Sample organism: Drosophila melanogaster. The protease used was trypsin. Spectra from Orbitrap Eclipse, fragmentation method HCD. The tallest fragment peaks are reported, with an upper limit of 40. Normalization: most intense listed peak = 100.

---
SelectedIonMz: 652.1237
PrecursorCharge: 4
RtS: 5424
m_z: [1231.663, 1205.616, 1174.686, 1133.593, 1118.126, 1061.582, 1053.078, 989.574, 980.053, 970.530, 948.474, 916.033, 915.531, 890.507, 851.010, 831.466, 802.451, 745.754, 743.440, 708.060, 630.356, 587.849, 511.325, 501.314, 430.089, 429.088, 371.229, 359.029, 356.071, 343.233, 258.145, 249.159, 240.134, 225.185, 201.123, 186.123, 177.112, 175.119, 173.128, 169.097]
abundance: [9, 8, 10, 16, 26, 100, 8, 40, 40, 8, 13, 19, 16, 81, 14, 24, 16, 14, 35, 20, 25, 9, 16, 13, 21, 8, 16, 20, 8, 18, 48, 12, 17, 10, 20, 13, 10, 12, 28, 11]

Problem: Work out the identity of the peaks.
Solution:
* 175.119 = y1
* 501.314 = y4
* 630.356 = y5
* 743.440 = y6
* 890.507 = y7
* 989.574 = y8
* 1174.686 = y9
* 587.849 = y9²⁺
* 851.010 = y14²⁺
* 915.531 = y15²⁺
* 980.053 = y16²⁺
* 1061.582 = y17²⁺
* 708.060 = y17³⁺
* 1118.126 = y18²⁺
* 745.754 = y18³⁺
* 802.451 = y20³⁺
* 831.466 = y21³⁺
* 201.123 = b2
* 258.145 = b3
* 371.229 = b4
* 1053.078 = b18²⁺
* 240.134 = b3-H2O
* 173.128 = a2
* 343.233 = a4
* 916.033 = y15²⁺ M+1

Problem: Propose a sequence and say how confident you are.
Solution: ISGLIYEETRGVLK[Carbamidomethyl]VFLENVIR (good)